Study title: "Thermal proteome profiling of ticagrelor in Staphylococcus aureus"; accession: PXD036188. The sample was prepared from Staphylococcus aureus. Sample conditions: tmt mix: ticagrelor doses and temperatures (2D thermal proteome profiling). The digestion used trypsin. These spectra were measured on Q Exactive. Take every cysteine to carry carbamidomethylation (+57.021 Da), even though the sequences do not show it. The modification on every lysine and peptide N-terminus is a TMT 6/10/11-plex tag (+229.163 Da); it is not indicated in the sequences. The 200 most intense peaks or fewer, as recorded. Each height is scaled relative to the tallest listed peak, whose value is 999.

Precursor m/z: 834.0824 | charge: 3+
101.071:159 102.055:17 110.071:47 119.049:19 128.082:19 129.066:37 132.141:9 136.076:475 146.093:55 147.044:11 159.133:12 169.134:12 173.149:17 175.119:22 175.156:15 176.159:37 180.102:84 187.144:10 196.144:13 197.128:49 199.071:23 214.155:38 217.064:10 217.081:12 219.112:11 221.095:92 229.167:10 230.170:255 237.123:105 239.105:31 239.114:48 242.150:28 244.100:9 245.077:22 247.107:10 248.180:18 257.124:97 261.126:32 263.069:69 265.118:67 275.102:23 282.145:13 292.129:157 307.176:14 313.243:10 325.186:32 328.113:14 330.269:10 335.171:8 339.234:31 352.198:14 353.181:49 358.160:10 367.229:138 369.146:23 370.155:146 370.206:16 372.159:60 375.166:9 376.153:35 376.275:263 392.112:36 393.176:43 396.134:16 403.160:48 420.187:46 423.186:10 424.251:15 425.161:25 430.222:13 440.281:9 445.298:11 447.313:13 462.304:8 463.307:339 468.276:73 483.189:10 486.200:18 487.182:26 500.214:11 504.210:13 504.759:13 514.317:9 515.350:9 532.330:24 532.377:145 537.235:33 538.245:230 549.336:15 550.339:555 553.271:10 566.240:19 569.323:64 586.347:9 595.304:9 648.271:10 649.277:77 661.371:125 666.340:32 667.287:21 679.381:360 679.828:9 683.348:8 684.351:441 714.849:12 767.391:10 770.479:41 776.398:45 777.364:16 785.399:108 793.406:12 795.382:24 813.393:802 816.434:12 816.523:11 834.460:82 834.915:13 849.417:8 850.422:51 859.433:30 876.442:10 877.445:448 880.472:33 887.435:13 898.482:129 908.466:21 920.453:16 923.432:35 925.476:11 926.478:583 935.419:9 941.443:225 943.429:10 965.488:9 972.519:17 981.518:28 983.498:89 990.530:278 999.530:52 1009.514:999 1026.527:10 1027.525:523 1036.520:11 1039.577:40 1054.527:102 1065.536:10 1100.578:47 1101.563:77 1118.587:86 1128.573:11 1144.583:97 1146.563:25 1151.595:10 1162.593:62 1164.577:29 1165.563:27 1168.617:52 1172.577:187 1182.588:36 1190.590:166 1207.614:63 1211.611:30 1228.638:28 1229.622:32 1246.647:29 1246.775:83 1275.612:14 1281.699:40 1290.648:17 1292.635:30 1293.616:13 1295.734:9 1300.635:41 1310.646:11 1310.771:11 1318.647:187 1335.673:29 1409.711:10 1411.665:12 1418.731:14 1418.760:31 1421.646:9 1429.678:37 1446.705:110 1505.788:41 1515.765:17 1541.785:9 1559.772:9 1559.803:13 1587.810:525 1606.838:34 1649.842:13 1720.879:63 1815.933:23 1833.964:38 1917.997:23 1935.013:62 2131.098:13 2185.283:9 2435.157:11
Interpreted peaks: 376.275 -> y1 +K, 463.307 -> y2 +S, 550.339 -> y3 +S, 679.381 -> y4 +E, 941.443 -> y6 +M(ox)D, 1054.527 -> y7 +L, 1182.588 -> y8 +Q, 1310.646 -> y9 +Q, 367.229 -> b1 +H, 468.276 -> b2 +T, 569.323 -> b3 +T, 684.351 -> b4 +D, 813.393 -> b5 +E, 926.478 -> b6 +L, 1027.525 -> b7 +T, 1190.590 -> b8 +Y, 1318.647 -> b9 +Q, 1446.705 -> b10 +Q, 445.298 -> y2-H2O, 532.330 -> y3-H2O, 661.371 -> y4-H2O, 776.398 -> y5-H2O, 877.445 -> y6-CH4SO, 923.432 -> y6-H2O, 990.530 -> y7-CH4SO, 1036.520 -> y7-H2O, 1118.587 -> y8-CH4SO, 1164.577 -> y8-H2O, 1165.563 -> y8-NH3, 1246.647 -> y9-CH4SO, 1292.635 -> y9-H2O, 1293.616 -> y9-NH3, 1409.711 -> y10-CH4SO, 666.340 -> b4-H2O, 795.382 -> b5-H2O, 908.466 -> b6-H2O, 1009.514 -> b7-H2O, 1172.577 -> b8-H2O, 1300.635 -> b9-H2O, 1429.678 -> b10-NH3, 714.849 -> b10-H2O++, 1541.785 -> b11-H2O, 339.234 -> a1, 440.281 -> a2, 785.399 -> a5, 898.482 -> a6, 999.530 -> a7, 1162.593 -> a8, 1290.648 -> a9, 199.071 -> int(TD-H2O), 214.155 -> int(QL-CO), 217.081 -> int(TD), 237.123 -> int(TY-CO), 242.150 -> int(QL), 245.077 -> int(DE), 247.107 -> int(TY-H2O), 257.124 -> int(QQ), 261.126 -> int(LM(ox)), 263.069 -> int(M(ox)D), 265.118 -> int(TY), 292.129 -> int(YQ), 358.160 -> int(DEL), 370.206 -> int(QQL), 375.166 -> int(TYQ-H2O), 376.153 -> int(LM(ox)D), 392.112 -> int(M(ox)DE), 393.176 -> int(TYQ), 420.187 -> int(YQQ), 504.210 -> int(QLM(ox)D), 101.071 -> Imm-Q, 102.055 -> Imm-E, 110.071 -> Imm-H, 136.076 -> Imm-Y, 230.170 -> tag ion
Rank 1: HTTDELTYQQLM(ox)DESSK - 99%
Modified residues: oxidation on M12
Molecular formula: C100[13C]8H172N24[15N]2O39S
Calculated mass: 2499.2205 Da
Error: +2.0 ppm
Bond coverage: 15 of 16
Neutral mass: 2499.225 Da